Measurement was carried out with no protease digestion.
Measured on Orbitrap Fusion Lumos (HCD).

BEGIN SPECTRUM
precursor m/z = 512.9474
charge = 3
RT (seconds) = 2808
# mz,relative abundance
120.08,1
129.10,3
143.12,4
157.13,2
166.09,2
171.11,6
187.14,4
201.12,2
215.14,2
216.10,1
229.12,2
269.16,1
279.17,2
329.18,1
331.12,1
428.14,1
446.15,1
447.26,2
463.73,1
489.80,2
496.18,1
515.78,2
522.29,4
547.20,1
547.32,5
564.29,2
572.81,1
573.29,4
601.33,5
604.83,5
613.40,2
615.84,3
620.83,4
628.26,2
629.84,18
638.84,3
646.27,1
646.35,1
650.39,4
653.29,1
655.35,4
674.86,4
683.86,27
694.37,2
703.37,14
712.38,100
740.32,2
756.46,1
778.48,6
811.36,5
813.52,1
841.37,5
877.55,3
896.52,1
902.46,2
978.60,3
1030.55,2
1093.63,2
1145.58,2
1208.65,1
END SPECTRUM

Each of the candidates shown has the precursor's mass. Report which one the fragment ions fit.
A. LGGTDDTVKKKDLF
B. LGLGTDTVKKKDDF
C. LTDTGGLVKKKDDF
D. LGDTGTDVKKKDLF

The peptide is LGGTDDTVKKKDLF (A).

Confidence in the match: 99%
Fragment assignments: y13++ = 712.38, y12++ = 683.86, b12++ = 629.84, y13-H2O++ = 703.37, b2 = 171.11, y6 = 778.48, y9++ = 547.32, y10++ = 604.83, y11++ = 655.35, y5 = 650.39, y12-H2O++ = 674.86, y4 = 522.29, a2 = 143.12, b12-H2O++ = 620.83, y8 = 978.60, y7 = 877.55, y8++ = 489.80, y2 = 279.17, y1 = 166.09, int. DL = 229.12, y9 = 1093.63, int. TV = 201.12, int. GGT = 216.10, F immonium = 120.08, y11-H2O++ = 646.35, b4 = 329.18, y10 = 1208.65, int. GGTD = 331.12